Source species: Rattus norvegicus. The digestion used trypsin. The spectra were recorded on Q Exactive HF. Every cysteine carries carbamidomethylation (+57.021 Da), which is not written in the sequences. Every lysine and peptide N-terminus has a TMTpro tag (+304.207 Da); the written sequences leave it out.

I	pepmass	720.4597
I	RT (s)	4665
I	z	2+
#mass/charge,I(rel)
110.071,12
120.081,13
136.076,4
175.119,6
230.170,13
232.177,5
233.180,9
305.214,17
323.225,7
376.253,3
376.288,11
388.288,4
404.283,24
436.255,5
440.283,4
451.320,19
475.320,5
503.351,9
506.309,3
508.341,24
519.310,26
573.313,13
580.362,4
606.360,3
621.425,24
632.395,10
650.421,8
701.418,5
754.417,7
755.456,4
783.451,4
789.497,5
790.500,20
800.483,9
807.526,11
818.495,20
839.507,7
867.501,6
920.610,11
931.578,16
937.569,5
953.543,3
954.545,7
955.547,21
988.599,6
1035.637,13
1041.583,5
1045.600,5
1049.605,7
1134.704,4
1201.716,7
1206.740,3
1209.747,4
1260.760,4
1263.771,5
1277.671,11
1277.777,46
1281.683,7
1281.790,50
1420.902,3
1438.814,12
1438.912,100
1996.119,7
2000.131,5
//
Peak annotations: y1 +K 451.320, y2 +G 508.341, y3 +L 621.425, y5 +SV 807.526, y6 +L 920.610, y7 +D 1035.637, b1 +V 404.283, b2 +D 519.310, b3 +L 632.395, b5 +SV 818.495, b6 +L 931.578, b7 +G 988.599, y5-NH3 790.500, b4-H2O 701.418, b5-H2O 800.483, a1 376.288, parent 1438.912, intact tag 305.214
Candidates, best first:
  VDLSVLGK isolated at M+1 (very likely)
  VVFPLEK (long shot)
Another sequence also explains some of the peaks.
Monoisotopic mass: 1437.9052 Da
Explained intensity: 48%
Backbone bonds with an ion: 6 of 7
Order not fixed by the main ion series: S4-V5